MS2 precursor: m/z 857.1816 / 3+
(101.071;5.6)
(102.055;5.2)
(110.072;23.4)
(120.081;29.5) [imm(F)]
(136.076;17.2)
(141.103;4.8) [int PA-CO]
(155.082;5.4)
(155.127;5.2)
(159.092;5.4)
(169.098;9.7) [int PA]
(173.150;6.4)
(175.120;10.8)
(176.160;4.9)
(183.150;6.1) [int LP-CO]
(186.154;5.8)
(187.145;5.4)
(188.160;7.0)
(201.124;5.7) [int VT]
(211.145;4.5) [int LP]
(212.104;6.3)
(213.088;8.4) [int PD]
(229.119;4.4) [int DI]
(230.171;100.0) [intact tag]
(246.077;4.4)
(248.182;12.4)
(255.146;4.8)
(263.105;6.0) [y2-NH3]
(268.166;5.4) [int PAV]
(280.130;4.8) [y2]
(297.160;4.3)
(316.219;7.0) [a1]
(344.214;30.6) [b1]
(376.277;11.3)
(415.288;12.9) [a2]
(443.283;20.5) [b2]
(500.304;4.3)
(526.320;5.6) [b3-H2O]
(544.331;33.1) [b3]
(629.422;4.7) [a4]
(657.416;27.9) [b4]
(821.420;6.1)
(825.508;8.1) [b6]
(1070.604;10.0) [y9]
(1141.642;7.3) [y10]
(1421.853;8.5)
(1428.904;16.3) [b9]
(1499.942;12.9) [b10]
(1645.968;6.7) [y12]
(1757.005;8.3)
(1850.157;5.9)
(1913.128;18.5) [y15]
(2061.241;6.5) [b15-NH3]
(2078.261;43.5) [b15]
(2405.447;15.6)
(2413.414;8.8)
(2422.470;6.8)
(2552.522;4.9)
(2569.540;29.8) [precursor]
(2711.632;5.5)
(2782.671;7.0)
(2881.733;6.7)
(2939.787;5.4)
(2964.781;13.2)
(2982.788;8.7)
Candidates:
* (+229.16)-NVTLPAVFK(+229.16)APIRPDIVNF, 99%
Modified residues: a TMT 6/10/11-plex tag on the N-terminus and a TMT 6/10/11-plex tag on K9
Theoretical neutral mass: 2568.5198 Da
Mass error: +1.2 ppm
Explained intensity: 65%
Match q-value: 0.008
Source protein: Large ribosomal subunit protein uL4 (RPL4, P36578)
Organism: Homo sapiens
Cleavage: one end was not made by the enzyme

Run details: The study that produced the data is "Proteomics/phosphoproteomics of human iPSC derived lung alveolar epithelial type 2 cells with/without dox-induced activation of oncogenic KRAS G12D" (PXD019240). Sample from Homo sapiens. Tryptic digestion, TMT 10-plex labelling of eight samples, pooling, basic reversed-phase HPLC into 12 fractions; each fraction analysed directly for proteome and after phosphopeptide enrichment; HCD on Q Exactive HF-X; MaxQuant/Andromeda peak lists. Sample details: strain: iPSC line with NKX2-1 GFP and SFTPC tdTomato reporters; material: iPSC-derived alveolar epithelial type 2 cells; genotype: doxycycline-inducible KRAS G12D in AAVS1; extract: whole proteome; tmt mix: doxycycline vs vehicle. The enzyme used for digestion was trypsin. Instrument = Q Exactive HF-X. Fragment peaks have been charge-reduced to 1+ wherever their charge could be determined.